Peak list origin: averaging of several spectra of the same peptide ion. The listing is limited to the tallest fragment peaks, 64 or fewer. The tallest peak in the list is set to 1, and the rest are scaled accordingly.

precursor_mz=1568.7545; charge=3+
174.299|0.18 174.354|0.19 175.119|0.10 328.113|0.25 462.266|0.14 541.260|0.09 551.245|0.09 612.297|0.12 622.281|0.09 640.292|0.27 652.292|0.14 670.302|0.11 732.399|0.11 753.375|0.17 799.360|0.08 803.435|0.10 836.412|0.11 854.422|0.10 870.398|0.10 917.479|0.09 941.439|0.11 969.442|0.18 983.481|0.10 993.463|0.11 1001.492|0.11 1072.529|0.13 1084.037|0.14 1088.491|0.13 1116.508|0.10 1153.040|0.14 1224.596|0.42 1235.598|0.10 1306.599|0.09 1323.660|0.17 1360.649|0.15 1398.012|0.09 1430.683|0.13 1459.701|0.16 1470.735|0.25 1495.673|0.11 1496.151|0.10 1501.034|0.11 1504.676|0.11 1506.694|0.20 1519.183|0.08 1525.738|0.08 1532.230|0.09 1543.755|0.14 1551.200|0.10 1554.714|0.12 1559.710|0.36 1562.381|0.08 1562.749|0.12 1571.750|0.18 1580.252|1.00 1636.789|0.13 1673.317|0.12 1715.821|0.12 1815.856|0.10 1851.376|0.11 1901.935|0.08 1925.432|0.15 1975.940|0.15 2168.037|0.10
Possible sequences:
* IAPDDGALTFAAESALPGSPTHISTDHQ[Deamidated]GQ[Deamidated]FVFVGSYNAGNVSVTR [probable]
Formula: C207H311N55O71
Calculated mass: 4703.2416 Da
Share of listed intensity explained: 41%
Protein match: 6-phosphogluconolactonase (pgl, P52697)
Residues whose order the peaks leave open: I1-A7, A12-S14, P17-V32, G35-Y37, G40-V42, S43-T45
Fragment assignments: 175.119 (y1), 328.113 (int PDD), 462.266 (y4), 551.245 (b6-H2O), 612.297 (a7), 622.281 (b7-H2O), 640.292 (b7), 732.399 (y7), 753.375 (b8), 803.435 (y8), 836.412 (b9-H2O), 854.422 (b9), 917.479 (y9), 983.481 (b10-H2O), 1001.492 (b10), 1072.529 (b11), 1224.596 (y12), 1323.660 (y13), 1430.683 (b15), 1470.735 (y14), 1525.738 (b16-H2O), 1543.755 (b16), 1559.710 (b31-NH3^2+), 1562.749 (parent-H2O^3+), 1673.317 (y32^2+)

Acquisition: Species sampled: Escherichia coli. Ion dissociation was performed by HCD.